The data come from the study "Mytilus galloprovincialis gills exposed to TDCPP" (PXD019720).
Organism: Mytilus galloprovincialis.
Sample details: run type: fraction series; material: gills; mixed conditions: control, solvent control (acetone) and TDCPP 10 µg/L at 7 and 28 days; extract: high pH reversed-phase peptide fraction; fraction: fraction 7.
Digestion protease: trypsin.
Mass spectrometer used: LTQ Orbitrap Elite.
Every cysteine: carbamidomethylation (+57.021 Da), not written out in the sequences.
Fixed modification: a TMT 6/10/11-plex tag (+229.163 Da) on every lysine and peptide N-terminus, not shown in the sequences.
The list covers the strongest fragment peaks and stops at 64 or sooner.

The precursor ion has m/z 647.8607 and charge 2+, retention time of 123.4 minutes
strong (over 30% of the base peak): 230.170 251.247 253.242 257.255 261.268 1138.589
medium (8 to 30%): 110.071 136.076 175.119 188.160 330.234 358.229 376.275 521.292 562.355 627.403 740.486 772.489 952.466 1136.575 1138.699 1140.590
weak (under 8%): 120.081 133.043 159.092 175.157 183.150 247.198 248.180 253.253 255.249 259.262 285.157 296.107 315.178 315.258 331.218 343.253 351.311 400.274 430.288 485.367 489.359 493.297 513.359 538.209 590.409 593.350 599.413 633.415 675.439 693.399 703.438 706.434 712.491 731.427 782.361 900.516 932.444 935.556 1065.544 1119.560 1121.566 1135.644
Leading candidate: IGINICYGR - 90%
Calculated mass: 1293.7066 Da | Precursor mass error: +0.2 ppm | Matched intensity: 22% | From protein: Beta-ureidopropionase (MGAL_10B078571, A0A8B6BRQ2) | Protein's organism: Mytilus galloprovincialis | Neutral mass: 1293.707 Da
Fragment matches: whole tag = 230.170; y8 = 952.466; b4 = 627.403; imm Y = 136.076; y1 = 175.119; b5 = 740.486; a1 = 315.258; imm C(cam) = 133.043; b1 = 343.253; b6 = 900.516; b2 = 400.274; y6 = 782.361; a3 = 485.367; a5 = 712.491; y4-NH3 = 538.209; b3 = 513.359